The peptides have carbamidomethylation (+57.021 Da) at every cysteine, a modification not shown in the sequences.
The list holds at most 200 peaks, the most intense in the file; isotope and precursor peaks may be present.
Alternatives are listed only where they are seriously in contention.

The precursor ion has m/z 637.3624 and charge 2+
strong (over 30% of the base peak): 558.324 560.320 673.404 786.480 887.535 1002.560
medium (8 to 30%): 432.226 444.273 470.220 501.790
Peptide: SAIDTLLKQER
Confidence: almost certain
Intensity explained: 100% | Cleavages seen: 7 of 10 | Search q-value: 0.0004 | Precursor neutral mass: 1272.710 Da
Ion assignments:
m/z 432.226: y3 +QER
m/z 560.320: y4 +K
m/z 673.404: y5 +L
m/z 786.480: y6 +L
m/z 887.535: y7 +T
m/z 444.273: y7²⁺
m/z 1002.560: y8 +D
m/z 501.790: y8²⁺
m/z 558.324: y9²⁺ +I
m/z 470.220: b5-H2O

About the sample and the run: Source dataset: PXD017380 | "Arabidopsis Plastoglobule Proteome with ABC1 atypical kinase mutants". Source organism: Arabidopsis thaliana. Cleavage enzyme: trypsin. Recorded on Q Exactive.